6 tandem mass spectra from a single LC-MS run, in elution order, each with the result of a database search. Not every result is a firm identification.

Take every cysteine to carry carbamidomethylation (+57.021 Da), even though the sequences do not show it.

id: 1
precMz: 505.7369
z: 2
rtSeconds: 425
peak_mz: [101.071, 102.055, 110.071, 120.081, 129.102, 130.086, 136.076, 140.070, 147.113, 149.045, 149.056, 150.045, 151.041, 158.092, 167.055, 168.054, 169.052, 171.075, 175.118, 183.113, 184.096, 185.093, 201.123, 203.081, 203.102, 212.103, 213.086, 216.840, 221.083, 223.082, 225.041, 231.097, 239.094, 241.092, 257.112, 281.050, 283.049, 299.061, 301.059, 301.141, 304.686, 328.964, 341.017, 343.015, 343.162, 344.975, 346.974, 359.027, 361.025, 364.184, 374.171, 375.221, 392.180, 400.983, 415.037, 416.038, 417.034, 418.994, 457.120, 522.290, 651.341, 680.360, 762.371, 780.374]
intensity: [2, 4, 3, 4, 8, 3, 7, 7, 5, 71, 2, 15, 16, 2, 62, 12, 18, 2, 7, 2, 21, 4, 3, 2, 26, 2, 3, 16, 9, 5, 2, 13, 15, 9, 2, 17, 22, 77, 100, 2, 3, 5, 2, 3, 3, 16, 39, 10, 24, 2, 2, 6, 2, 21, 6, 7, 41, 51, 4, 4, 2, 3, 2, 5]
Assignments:
  147.113 y1+ +K
  375.221 y2+ +K[+100.0160]
  522.290 y3+ +F
  651.341 y4+ +E
  780.374 y5+ +E
  231.097 b2+ +TE
  129.102 y1-H2O+
  130.086 y1-NH3+
  762.371 y5-H2O+
  213.086 b2-H2O+
  203.102 a2+
  102.055 imm. E
  120.081 imm. F
Peptide matches:
1. TEEEFK[+100.0160]K, strong

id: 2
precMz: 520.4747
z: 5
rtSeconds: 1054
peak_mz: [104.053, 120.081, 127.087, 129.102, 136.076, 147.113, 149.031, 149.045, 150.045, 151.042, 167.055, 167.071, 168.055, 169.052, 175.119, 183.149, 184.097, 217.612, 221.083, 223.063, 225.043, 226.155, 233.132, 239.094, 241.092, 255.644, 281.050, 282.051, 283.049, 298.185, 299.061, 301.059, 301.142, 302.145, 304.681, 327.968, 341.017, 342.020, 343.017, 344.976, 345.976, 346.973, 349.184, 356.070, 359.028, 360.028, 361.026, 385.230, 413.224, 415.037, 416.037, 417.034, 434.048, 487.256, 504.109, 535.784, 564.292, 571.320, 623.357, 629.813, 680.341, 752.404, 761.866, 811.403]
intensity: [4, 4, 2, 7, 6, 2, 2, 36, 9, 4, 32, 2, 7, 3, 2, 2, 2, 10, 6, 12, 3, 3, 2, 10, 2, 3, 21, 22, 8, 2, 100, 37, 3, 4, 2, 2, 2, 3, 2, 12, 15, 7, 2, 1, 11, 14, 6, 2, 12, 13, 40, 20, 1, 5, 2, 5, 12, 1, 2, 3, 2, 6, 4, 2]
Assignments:
  175.119 y1+ +R
  349.184 y3+ +SS
  487.256 y8++
  535.784 y9++ +P
  564.292 y10++ +G
  629.813 y11++ +M
  680.341 y12++ +T
  761.866 y13++ +Y
  811.403 y14++ +V
  413.224 b4+
  255.644 b5++ +P
  623.357 b6+ +L
  752.404 b7+ +E
  385.230 a4+
  104.053 imm. M
  136.076 imm. Y
Peptide matches:
1. ARGQPLEPKVYTMGPPREELSSR, strong

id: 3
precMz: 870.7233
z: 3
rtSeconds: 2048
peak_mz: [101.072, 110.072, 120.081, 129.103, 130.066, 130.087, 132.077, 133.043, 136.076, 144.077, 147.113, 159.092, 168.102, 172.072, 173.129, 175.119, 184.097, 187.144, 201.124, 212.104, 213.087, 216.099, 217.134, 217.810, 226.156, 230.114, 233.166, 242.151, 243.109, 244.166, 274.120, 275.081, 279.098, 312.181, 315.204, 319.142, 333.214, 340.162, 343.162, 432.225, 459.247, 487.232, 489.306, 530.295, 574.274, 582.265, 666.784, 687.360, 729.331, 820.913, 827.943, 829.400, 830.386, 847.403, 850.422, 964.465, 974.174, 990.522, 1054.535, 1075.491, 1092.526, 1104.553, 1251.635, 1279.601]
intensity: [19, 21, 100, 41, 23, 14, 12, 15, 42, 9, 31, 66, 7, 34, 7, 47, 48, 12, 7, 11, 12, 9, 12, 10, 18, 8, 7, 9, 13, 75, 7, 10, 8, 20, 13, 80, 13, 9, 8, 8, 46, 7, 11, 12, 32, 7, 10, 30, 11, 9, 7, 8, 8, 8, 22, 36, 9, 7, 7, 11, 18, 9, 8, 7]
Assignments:
  175.119 y1+ +R
  312.181 y2+ +H
  459.247 y3+ +F
  574.274 y4+ +D
  687.360 y5+ +L
  850.422 y6+ +Y
  964.465 y7+ +N
  1092.526 y8+ +Q
  487.232 b4+
  729.331 b6+ +NQ
  830.386 b7+ +T
  666.784 b10++ +K[+100.0160]NC
  1075.491 y8-NH3+
  217.134 a2+
  212.104 internal PN
  230.114 internal QT
  243.109 internal NQ
  275.081 internal NC
  340.162 internal PNQ
  343.162 internal K[+100.0160]N
  582.265 internal PNQNQ
  101.072 imm. Q
  110.072 imm. H
  120.081 imm. F
  133.043 imm. C(cam)
  136.076 imm. Y
  159.092 imm. W
Peptide matches:
1. FPNQNQTK[+100.0160]NCWQNYLDFHR, very strong

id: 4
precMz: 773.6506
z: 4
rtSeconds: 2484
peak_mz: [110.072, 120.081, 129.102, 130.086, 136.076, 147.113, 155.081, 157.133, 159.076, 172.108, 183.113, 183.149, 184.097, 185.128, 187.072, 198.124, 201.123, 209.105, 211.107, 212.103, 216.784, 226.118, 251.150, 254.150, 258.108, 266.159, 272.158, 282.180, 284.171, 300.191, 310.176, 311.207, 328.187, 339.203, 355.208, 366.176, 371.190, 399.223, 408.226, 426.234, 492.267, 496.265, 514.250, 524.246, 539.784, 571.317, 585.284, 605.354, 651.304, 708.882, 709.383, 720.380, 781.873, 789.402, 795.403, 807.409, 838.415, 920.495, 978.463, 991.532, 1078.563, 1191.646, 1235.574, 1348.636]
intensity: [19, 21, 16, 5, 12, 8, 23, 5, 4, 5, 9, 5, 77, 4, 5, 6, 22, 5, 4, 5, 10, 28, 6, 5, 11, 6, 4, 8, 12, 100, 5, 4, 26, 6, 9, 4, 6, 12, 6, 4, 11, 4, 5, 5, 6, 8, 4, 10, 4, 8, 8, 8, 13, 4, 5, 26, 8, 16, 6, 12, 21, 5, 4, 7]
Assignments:
  147.113 y1+ +K
  284.171 y2+ +H
  355.208 y3+ +A
  492.267 y4+ +H
  605.354 y5+ +L
  720.380 y6+ +D
  807.409 y7+ +S
  920.495 y8+ +L
  991.532 y9+ +A
  496.265 y9++
  1078.563 y10+ +S
  539.784 y10++
  1191.646 y11+ +L
  708.882 y14++ +PGA
  328.187 b2+ +K[+100.0160]V
  399.223 b3+ +A
  514.250 b4+ +D
  585.284 b5+ +A
  781.873 b15++
  838.415 b16++ +L
  129.102 y1-H2O+
  130.086 y1-NH3+
  266.159 y2-H2O+
  789.402 y7-H2O+
  310.176 b2-H2O+
  201.123 a1+
  300.191 a2+
  155.081 internal PG
  157.133 internal AL-CO
  159.076 internal SA
  185.128 internal AL
  187.072 internal AD
  209.105 internal HA
  226.118 internal PGA
  251.150 internal HL
  254.150 internal ALS-H2O
  258.108 internal ADA
  272.158 internal ALS
  339.203 internal LPGA
  366.176 internal HLD
  371.190 internal ADAL
  426.234 internal PGALS
  110.072 imm. H
  709.383 y14++ iso1
Peptide matches:
1. K[+100.0160]VADALANAAGHLDDLPGALSALSDLHAHK, very strong

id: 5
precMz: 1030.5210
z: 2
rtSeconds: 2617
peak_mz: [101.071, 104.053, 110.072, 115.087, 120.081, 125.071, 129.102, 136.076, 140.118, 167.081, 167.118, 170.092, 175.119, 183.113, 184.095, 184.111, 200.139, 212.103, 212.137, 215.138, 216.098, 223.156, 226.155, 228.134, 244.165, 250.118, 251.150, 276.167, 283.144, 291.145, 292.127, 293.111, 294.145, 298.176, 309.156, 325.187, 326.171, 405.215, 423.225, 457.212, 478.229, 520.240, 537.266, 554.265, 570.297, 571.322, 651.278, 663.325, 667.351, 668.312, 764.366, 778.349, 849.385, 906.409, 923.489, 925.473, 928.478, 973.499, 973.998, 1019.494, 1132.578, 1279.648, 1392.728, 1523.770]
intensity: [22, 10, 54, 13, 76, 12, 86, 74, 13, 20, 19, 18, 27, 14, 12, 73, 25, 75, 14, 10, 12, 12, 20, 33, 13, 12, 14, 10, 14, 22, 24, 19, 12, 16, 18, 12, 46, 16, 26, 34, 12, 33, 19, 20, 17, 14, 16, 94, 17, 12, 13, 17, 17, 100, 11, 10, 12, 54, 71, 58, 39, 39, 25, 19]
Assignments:
  175.119 y1+ +R
  276.167 y2+ +T
  663.325 y6+
  778.349 y7+ +D
  849.385 y8+ +A
  906.409 y9+ +G
  1019.494 y10+ +L
  1132.578 y11+ +L
  1279.648 y12+ +F
  1392.728 y13+ +L
  1523.770 y14+ +M
  973.499 y17++ +PPK[+100.0160]
  212.103 b2+ +NP
  309.156 b3+ +P
  537.266 b4+ +K[+100.0160]
  668.312 b5+ +M
  291.145 b3-H2O+
  292.127 b3-NH3+
  520.240 b4-NH3+
  651.278 b5-NH3+
  764.366 b6-NH3+
  184.111 a2+
  215.138 internal IT
  298.176 internal PK[+100.0160]-CO
  326.171 internal PK[+100.0160]
  423.225 internal PPK[+100.0160]
  457.212 internal PK[+100.0160]M
  554.265 internal PPK[+100.0160]M
  570.297 internal PK[+100.0160]ML
  667.351 internal PPK[+100.0160]ML
  104.053 imm. M
  120.081 imm. F
  973.998 y17++ iso1
Peptide matches:
1. NPPK[+100.0160]MLFLLGADGGCITR, very strong

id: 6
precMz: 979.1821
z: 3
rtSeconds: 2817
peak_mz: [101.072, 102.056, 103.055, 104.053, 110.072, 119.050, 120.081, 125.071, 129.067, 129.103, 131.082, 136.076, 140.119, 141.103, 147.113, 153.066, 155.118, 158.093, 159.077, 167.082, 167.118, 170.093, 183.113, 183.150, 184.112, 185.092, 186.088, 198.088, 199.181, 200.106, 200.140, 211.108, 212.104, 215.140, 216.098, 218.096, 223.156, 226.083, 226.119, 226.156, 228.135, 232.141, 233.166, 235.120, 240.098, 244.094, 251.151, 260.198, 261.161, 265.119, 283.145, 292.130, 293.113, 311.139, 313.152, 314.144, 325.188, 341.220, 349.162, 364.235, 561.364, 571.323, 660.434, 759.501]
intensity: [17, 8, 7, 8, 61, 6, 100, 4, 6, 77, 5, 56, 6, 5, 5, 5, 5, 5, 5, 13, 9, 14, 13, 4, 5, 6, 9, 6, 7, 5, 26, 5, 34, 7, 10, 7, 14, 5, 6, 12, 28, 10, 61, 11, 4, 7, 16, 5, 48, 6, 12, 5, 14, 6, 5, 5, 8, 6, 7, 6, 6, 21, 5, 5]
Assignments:
  147.113 y1+ +K
  260.198 y2+ +I
  561.364 y5+ +TSL
  660.434 y6+ +V
  759.501 y7+ +V
  261.161 b2+ +LF
  129.103 y1-H2O+
  233.166 a2+
  200.106 internal AGA
  341.220 internal GAIV
  349.162 internal PHN
  102.056 imm. E
  104.053 imm. M
  110.072 imm. H
  120.081 imm. F
Peptide matches:
1. LFLNEDDK[+100.0160]PHNPMVNAGAIVVTSLIK, weak

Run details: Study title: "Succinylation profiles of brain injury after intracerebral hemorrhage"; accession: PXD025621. Taxon: Mus musculus. Sample conditions: strain: C57BL/6; material: brain tissue; treatment: sham (saline injection); time: 3 days after surgery; extract: succinyllysine-enriched peptides. Proteins were digested with trypsin. The fragmentation method was HCD, and the measurements were made on Q Exactive HF.